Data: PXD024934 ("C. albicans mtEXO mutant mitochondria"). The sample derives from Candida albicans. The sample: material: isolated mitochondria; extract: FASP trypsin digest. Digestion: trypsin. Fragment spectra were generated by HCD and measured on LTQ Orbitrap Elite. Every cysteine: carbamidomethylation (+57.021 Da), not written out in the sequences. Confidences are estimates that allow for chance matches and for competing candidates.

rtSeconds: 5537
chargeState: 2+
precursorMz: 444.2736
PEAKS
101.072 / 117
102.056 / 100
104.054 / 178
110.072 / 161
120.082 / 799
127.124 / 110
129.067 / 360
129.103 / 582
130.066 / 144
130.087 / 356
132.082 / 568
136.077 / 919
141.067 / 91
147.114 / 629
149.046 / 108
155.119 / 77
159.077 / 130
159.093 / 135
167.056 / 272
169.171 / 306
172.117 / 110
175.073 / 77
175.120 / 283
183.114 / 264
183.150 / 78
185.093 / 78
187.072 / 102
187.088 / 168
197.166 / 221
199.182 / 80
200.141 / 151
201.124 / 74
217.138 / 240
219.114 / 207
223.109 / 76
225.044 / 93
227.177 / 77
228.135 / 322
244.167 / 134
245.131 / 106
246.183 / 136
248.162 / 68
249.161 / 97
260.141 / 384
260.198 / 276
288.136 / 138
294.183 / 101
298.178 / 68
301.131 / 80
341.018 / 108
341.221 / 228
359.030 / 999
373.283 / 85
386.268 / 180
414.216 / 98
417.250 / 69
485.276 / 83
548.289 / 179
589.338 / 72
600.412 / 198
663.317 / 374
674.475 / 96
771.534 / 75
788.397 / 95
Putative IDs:
1) TWNLIIK, probability 98%
Modified residues: none | Elemental formula: C43H70N10O10 | Error: +5.6 ppm | Share of listed intensity explained: 21% | Bonds covered: 4 of 6 | Species: Candida albicans | Neutral mass: 886.533 Da | Residues the ladder does not order: T1-W2, N3-L4
Fragment ions: y_1-H2O = 129.103, y_1-NH3 = 130.087, y_1 = 147.114, imm. W = 159.093, a_2 = 260.141, y_2 = 260.198, b_2 = 288.136, y_3 = 373.283, y_5 = 600.412